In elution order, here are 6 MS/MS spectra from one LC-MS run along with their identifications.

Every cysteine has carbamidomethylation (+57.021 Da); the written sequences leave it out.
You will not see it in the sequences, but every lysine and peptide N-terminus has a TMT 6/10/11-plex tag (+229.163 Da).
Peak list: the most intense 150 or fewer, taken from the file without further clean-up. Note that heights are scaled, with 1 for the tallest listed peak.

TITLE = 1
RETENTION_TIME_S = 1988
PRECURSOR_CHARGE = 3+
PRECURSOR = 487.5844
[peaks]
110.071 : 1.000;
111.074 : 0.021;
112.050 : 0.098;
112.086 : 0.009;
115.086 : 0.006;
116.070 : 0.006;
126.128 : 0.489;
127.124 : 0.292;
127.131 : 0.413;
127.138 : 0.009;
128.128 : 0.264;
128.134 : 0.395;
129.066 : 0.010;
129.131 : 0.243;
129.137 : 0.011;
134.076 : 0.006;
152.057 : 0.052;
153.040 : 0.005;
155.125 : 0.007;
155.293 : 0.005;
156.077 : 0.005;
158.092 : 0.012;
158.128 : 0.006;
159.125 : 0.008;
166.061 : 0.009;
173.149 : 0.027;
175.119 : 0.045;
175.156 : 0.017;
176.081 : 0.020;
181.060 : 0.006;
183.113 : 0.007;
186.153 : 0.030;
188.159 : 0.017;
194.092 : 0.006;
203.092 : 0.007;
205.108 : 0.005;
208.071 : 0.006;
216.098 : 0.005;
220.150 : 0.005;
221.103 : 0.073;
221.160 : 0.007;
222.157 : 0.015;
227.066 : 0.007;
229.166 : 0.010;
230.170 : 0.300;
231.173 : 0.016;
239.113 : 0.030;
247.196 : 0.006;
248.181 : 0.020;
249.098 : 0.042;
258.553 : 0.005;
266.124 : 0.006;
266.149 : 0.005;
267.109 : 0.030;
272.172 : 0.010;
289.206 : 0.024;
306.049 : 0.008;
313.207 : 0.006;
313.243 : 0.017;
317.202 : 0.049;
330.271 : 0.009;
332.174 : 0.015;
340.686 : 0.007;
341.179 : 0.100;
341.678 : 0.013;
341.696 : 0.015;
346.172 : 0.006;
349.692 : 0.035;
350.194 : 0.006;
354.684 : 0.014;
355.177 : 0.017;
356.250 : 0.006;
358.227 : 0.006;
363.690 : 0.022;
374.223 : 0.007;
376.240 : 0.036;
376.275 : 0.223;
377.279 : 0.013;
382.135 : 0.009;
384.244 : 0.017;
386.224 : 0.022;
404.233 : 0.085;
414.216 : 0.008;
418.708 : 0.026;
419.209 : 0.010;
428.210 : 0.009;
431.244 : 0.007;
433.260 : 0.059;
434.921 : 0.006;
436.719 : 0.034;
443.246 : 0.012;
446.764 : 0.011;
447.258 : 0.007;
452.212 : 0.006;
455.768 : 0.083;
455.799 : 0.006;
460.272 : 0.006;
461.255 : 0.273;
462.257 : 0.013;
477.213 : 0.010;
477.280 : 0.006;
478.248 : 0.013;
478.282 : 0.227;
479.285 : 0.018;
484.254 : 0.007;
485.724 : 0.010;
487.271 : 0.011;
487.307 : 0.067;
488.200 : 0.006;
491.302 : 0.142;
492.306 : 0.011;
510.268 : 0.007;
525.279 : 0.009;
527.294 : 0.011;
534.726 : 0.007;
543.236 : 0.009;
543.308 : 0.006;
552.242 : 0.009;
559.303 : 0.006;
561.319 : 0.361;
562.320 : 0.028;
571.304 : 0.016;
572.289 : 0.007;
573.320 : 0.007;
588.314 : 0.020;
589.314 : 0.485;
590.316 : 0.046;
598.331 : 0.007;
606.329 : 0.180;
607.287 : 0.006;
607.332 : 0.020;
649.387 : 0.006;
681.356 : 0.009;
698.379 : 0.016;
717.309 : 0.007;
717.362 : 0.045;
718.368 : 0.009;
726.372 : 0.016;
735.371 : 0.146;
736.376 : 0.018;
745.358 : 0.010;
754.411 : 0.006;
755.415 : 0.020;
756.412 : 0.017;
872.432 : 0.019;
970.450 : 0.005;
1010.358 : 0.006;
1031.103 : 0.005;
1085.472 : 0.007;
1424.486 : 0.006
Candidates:
1. SSGQHQ(+0.98)N(+0.98)DK [0.99]
Labelled peaks: 110.07 imm H, 111.07 imm H iso1, 126.13 reporter, 127.12 reporter, 127.13 reporter, 127.14 reporter, 128.13 reporter, 128.13 reporter, 129.13 reporter, 129.14 reporter, 230.17 cleaved tag, 231.17 cleaved tag iso1, 239.11 int(HQ(+0.98)-CO), 266.12 int(QH), 267.11 int(HQ(+0.98)), 289.21 a1, 317.20 b1, 354.68 b5-H2O²⁺, 355.18 b5-NH3²⁺, 363.69 b5²⁺, 376.24 a2, 376.28 y1, 377.28 y1 iso1, 382.14 int(HQ(+0.98)N(+0.98)), 386.22 b2-H2O, 404.23 b2, 428.21 b6²⁺, 433.26 a3, 436.72 y5²⁺, 443.25 b3-H2O, 461.26 b3, 462.26 b3 iso1, 477.21 b7-NH3²⁺, 485.72 b7²⁺, 491.30 y2, 492.31 y2 iso1, 534.73 b8-NH3²⁺, 543.24 b8²⁺, 561.32 a4, 562.32 a4 iso1, 571.30 b4-H2O, 572.29 b4-NH3, 588.31 y3-H2O, 589.31 b4, 590.32 b4 iso1, 606.33 y3, 607.33 y3 iso1, 698.38 a5, 717.36 y4-H2O, 718.37 y4-H2O iso1, 726.37 b5, 735.37 y4, 736.38 y4 iso1, 872.43 y5, 970.45 b7, 1085.47 b8

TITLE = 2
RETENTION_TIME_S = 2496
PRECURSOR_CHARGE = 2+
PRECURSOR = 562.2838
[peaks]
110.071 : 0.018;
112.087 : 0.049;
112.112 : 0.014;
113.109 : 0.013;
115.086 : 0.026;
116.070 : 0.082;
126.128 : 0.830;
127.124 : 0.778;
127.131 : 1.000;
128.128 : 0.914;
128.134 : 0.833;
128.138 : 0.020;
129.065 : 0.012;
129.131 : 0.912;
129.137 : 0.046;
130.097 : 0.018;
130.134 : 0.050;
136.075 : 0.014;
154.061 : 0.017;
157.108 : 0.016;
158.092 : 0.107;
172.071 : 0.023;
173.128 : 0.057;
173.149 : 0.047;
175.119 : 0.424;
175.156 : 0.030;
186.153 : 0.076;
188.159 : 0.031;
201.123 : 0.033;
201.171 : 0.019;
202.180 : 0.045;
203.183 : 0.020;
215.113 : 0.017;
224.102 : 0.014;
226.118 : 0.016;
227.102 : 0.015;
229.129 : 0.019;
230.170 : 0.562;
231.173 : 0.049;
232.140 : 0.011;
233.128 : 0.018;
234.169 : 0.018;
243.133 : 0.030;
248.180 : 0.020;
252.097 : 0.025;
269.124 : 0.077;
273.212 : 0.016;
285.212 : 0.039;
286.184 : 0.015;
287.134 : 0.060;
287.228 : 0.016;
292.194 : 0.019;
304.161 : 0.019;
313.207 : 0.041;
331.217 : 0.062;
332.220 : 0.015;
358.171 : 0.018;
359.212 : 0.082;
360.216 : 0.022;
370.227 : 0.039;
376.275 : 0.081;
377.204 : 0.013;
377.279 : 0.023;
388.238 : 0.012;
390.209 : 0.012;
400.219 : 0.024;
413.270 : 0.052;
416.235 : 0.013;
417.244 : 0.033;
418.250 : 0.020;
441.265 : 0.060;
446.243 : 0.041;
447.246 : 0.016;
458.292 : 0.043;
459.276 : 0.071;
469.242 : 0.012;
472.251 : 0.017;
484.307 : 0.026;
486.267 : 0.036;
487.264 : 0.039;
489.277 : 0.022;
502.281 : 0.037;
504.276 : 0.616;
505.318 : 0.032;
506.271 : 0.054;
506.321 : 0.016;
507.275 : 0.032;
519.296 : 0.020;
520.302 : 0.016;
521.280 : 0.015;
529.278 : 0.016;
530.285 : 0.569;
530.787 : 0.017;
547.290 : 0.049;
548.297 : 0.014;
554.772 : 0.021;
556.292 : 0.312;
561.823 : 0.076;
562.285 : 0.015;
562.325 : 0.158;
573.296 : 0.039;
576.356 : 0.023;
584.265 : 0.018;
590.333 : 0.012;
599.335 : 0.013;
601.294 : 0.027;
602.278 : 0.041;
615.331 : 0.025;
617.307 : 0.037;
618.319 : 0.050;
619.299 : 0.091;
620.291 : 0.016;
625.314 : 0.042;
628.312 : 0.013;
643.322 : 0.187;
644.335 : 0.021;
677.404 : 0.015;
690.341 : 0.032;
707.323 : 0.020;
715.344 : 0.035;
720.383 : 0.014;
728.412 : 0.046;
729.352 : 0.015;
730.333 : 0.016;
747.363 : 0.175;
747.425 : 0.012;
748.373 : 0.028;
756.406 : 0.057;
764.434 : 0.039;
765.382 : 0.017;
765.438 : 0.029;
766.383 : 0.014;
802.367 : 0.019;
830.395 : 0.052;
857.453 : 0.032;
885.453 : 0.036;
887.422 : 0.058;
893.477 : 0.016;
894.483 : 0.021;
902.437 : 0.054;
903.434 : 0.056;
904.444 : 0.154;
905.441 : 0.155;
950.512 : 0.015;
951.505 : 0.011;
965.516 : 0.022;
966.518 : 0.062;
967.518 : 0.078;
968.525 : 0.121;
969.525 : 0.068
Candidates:
1. M(+15.99)GAN(+0.98)SLER [0.98]
Labelled peaks: 112.09 imm R-NH3, 126.13 reporter, 127.12 reporter, 127.13 reporter, 128.13 reporter, 128.13 reporter, 128.14 reporter, 129.13 reporter, 129.14 reporter, 130.13 reporter, 157.11 y1-H2O, 158.09 y1-NH3, 175.12 y1, 230.17 cleaved tag, 231.17 cleaved tag iso1, 287.13 y2-NH3, 304.16 y2, 370.23 b2-CH4SO, 377.20 b1, 400.22 y3-NH3, 417.24 y3, 418.25 y3 iso1, 441.27 b3-CH4SO, 486.27 y4-H2O, 504.28 y4, 530.29 prec-CH4SO²⁺, 530.79 prec-CH4SO²⁺ iso1, 556.29 b4-CH4SO, 562.29 prec²⁺, 601.29 y5-H2O, 602.28 b4-H2O, 619.30 y5, 620.29 b4, 643.32 b5-CH4SO, 690.34 y6, 707.32 b5, 729.35 y7-H2O, 730.33 y7-NH3, 747.36 y7, 748.37 y7 iso1, 756.41 b6-CH4SO, 885.45 b7-CH4SO

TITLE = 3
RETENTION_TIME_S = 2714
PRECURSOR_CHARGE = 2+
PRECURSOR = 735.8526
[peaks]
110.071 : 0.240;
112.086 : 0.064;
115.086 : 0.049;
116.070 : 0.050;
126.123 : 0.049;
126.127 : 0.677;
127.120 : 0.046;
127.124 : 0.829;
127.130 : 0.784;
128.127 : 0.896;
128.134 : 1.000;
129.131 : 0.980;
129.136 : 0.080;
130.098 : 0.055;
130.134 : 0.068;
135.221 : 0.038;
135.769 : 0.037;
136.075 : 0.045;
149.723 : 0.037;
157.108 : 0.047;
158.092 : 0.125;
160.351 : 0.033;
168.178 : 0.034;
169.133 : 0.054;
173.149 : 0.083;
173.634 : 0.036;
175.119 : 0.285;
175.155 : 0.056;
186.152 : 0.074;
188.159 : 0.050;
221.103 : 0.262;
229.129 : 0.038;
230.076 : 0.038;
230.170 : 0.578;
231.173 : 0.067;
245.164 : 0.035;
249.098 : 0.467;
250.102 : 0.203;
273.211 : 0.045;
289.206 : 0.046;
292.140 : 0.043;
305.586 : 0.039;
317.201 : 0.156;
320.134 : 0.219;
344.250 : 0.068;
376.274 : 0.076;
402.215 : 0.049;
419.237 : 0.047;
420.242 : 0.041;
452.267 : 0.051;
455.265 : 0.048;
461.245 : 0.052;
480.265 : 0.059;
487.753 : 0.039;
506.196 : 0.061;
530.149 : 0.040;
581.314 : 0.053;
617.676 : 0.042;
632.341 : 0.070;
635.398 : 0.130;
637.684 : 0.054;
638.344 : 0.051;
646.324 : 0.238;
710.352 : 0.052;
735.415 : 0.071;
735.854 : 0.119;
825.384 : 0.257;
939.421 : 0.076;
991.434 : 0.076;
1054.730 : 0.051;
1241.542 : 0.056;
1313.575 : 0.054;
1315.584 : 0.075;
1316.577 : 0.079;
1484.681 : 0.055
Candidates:
1. SYTEDNASQAR [0.99]
Labelled peaks: 112.09 imm R-NH3, 126.12 reporter, 126.13 reporter, 127.12 reporter, 127.12 reporter, 127.13 reporter, 128.13 reporter, 128.13 reporter, 129.13 reporter, 129.14 reporter, 130.13 reporter, 136.08 imm Y, 157.11 y1-H2O, 158.09 y1-NH3, 175.12 y1, 229.13 y2-NH3, 230.17 cleaved tag, 231.17 cleaved tag iso1, 289.21 a1, 317.20 b1, 452.27 a2, 461.25 y4, 480.27 b2, 581.31 b3, 646.32 y6, 710.35 b4, 735.85 prec²⁺, 825.38 b5, 939.42 b6, 991.43 y9

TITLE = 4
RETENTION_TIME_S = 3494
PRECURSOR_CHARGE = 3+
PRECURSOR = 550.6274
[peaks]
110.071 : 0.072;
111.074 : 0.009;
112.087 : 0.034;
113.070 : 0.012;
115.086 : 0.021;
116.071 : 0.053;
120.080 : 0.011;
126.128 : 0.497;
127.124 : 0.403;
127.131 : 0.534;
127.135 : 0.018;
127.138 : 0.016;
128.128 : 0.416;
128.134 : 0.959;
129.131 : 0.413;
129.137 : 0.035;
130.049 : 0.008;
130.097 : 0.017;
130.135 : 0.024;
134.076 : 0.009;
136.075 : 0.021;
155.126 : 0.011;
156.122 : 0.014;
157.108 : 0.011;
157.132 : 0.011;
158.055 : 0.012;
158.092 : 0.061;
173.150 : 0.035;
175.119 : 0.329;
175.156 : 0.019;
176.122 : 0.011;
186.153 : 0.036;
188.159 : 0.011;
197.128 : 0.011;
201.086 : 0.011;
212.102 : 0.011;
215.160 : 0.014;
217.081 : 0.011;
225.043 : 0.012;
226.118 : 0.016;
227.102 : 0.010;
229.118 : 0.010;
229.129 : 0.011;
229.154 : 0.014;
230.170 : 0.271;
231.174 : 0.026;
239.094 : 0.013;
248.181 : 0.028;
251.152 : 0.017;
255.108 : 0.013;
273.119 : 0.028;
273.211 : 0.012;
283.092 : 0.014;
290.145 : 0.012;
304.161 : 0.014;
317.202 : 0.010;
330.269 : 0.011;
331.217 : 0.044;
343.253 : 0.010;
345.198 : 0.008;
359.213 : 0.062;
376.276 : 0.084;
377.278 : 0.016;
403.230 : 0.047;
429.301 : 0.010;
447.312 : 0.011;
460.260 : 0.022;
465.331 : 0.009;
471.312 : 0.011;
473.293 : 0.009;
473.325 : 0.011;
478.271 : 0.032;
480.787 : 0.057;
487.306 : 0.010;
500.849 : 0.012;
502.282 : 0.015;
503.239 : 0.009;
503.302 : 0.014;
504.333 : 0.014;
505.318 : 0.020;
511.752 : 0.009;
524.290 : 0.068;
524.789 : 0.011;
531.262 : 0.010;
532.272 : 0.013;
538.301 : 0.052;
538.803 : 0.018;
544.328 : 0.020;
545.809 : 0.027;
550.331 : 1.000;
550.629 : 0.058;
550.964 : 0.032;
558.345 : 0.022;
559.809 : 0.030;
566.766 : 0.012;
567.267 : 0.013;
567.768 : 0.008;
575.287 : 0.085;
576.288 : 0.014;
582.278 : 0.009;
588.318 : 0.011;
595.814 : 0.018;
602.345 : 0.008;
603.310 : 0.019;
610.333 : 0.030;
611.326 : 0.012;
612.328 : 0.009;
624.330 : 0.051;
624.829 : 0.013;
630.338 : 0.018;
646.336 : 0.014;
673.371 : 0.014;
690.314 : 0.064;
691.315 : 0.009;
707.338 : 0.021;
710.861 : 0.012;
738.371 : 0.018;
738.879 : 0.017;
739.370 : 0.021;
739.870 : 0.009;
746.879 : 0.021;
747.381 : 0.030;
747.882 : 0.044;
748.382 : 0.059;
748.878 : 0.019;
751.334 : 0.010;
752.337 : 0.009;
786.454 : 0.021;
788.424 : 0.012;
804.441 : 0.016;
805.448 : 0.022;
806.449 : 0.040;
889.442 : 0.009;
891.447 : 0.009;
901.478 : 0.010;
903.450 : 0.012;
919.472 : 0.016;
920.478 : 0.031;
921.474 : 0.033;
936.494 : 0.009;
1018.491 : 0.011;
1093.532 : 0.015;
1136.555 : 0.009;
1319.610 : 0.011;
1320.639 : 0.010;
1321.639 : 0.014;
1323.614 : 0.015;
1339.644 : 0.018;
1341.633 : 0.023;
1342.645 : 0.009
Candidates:
1. ETN(+0.98)DKAELDR [0.99]
Labelled peaks: 112.09 imm R-NH3, 126.13 reporter, 127.12 reporter, 127.13 reporter, 127.14 reporter, 127.14 reporter, 128.13 reporter, 128.13 reporter, 129.13 reporter, 129.14 reporter, 130.14 reporter, 157.11 y1-H2O, 158.09 y1-NH3, 175.12 y1, 176.12 y1 iso1, 230.17 cleaved tag, 231.17 cleaved tag iso1, 273.12 y2-NH3, 290.15 y2, 331.22 a1, 359.21 b1, 403.23 y3, 460.26 b2, 480.79 y6²⁺, 524.29 b5²⁺, 524.79 b5²⁺ iso1, 532.27 y4, 538.30 y7²⁺, 538.80 y7²⁺ iso1, 544.33 int(DKA), 550.63 prec³⁺, 550.96 prec³⁺ iso1, 558.35 int(KAE), 559.81 b6²⁺, 575.29 b3, 576.29 b3 iso1, 588.32 int(N(+0.98)DK), 595.81 y8²⁺, 603.31 y5, 624.33 b7²⁺, 624.83 b7²⁺ iso1, 646.34 y9²⁺, 673.37 int(DKAE), 690.31 b4, 691.32 b4 iso1

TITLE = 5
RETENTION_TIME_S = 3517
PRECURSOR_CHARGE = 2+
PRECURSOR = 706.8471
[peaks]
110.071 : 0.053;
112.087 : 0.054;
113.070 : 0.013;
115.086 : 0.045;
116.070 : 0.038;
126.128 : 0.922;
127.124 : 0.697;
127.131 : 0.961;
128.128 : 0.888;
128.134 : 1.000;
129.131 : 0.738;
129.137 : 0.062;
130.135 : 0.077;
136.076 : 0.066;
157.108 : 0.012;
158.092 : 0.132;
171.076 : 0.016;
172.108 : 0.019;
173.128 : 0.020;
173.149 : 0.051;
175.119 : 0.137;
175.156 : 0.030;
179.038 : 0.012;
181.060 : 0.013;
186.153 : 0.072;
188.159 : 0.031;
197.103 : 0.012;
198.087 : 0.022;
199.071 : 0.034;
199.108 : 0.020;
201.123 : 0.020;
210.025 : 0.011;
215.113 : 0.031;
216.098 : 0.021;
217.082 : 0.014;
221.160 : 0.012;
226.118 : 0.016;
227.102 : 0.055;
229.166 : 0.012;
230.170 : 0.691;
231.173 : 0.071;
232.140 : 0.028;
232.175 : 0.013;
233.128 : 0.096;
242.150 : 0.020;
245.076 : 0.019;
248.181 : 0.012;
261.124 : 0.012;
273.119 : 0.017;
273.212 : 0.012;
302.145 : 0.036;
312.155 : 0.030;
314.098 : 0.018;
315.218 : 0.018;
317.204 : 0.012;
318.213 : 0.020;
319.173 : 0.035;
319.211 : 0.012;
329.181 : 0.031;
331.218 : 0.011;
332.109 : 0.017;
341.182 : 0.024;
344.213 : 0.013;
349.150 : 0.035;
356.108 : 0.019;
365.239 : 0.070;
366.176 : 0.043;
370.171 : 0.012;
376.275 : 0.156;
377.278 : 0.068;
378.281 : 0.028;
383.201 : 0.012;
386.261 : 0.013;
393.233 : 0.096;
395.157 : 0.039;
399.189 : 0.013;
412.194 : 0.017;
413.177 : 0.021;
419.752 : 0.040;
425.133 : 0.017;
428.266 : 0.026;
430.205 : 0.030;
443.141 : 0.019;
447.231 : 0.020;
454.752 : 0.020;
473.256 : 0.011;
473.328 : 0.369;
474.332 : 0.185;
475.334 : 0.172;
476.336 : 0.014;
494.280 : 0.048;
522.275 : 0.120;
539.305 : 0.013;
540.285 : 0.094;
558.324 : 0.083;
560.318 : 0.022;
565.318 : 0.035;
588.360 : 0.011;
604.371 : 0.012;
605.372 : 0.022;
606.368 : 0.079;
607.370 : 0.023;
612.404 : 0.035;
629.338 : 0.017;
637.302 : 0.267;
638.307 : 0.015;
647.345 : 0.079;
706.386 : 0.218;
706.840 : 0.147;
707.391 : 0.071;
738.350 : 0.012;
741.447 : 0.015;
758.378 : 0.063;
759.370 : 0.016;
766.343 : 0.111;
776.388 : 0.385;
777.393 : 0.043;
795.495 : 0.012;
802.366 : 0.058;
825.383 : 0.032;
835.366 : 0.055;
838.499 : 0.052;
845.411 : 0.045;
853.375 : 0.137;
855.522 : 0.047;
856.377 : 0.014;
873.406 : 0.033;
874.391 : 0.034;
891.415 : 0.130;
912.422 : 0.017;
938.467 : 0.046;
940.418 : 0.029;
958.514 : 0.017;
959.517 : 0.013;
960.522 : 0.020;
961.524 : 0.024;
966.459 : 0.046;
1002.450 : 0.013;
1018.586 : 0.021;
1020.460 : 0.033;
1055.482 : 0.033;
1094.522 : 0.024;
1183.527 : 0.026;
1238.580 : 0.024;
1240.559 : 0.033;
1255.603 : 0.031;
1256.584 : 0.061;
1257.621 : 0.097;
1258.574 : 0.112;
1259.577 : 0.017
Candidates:
1. YQ(+0.98)DQ(+0.98)DFLPR [0.95]
Labelled peaks: 112.09 imm R-NH3, 126.13 reporter, 127.12 reporter, 127.13 reporter, 128.13 reporter, 128.13 reporter, 129.13 reporter, 129.14 reporter, 130.14 reporter, 136.08 imm Y, 157.11 y1-H2O, 158.09 y1-NH3, 175.12 y1, 230.17 cleaved tag, 231.17 cleaved tag iso1, 232.18 cleaved tag iso2, 365.24 a1, 393.23 b1, 494.28 a2, 522.28 b2, 629.34 y5-H2O, 637.30 b3, 638.31 b3 iso1, 647.35 y5, 738.35 a4, 758.38 y6-H2O, 759.37 y6-NH3, 766.34 b4, 776.39 y6, 777.39 y6 iso1, 873.41 y7-H2O, 874.39 y7-NH3, 891.42 y7, 1002.45 y8-H2O, 1020.46 y8, 1238.58 b8

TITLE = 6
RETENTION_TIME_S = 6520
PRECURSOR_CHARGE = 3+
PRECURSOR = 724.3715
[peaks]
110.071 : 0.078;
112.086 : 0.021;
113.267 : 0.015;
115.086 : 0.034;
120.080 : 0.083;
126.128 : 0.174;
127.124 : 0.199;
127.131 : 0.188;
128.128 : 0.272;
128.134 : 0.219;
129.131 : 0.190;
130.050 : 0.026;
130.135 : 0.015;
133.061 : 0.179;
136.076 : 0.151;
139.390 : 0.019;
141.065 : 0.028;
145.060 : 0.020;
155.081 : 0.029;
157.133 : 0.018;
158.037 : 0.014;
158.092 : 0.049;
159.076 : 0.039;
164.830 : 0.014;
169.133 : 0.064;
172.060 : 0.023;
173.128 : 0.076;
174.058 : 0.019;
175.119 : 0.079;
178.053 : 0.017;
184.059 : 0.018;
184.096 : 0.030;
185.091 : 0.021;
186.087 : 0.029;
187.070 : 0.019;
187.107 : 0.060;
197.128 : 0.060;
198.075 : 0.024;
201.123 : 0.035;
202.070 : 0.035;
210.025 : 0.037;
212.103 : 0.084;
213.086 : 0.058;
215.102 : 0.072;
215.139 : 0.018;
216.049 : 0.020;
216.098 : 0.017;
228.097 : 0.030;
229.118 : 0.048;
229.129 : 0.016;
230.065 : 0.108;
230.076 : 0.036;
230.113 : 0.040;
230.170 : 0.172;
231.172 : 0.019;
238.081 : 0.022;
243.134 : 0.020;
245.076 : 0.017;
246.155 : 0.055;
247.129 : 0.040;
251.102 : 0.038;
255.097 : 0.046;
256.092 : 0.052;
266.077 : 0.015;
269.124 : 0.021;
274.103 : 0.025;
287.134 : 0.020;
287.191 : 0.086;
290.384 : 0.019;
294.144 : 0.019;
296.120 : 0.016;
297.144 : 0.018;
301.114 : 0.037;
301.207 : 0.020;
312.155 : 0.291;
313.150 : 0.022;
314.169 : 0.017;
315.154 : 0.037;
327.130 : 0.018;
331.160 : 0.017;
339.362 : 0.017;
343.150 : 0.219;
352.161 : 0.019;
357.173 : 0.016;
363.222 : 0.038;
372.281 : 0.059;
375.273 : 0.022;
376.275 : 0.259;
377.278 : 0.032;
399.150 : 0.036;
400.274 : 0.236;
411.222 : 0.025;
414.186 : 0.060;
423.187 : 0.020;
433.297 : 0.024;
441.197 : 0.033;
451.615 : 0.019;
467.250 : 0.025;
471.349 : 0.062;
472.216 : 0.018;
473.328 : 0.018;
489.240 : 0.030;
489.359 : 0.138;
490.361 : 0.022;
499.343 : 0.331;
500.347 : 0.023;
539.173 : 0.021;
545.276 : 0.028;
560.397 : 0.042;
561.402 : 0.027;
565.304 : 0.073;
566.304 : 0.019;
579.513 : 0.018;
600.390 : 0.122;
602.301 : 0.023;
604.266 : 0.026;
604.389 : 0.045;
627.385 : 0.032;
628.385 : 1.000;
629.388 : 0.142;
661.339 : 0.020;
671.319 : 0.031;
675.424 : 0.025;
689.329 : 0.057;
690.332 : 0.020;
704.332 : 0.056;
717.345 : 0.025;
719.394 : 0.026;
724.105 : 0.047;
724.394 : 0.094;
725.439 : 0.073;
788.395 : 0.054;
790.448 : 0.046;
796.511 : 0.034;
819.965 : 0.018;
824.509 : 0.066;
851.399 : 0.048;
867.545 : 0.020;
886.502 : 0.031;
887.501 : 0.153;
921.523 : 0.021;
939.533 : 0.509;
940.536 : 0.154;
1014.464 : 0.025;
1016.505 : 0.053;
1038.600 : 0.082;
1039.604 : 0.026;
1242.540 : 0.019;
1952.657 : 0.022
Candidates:
1. GLVEPVDVVDNADGTQTVN [0.90]
Labelled peaks: 126.13 reporter, 127.12 reporter, 127.13 reporter, 128.13 reporter, 128.13 reporter, 129.13 reporter, 130.14 reporter, 133.06 y1, 215.10 y2-NH3, 230.17 cleaved tag, 231.17 cleaved tag iso1, 256.09 int(DGT-H2O), 269.12 int(GTQ-H2O), 274.10 int(DGT), 287.13 int(GTQ), 287.19 b1, 301.11 int(DNA), 312.16 int(PVD), 313.15 int(TQT-H2O), 314.17 int(VDV), 331.16 int(TQT), 372.28 a2, 400.27 b2, 411.22 int(PVDV), 441.20 int(EPVD), 471.35 a3, 499.34 b3, 500.35 b3 iso1, 600.39 a4, 628.39 b4, 629.39 b4 iso1, 796.51 a6, 824.51 b6, 921.52 b7-H2O, 939.53 b7, 940.54 b7 iso1, 1038.60 b8, 1039.60 b8 iso1

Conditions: The sample originates from Homo sapiens. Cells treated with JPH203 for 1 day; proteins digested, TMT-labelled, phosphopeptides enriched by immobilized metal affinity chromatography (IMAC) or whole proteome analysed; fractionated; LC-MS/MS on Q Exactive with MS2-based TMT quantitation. Proteolytic enzyme: trypsin. The experiment used Q Exactive as its mass spectrometer.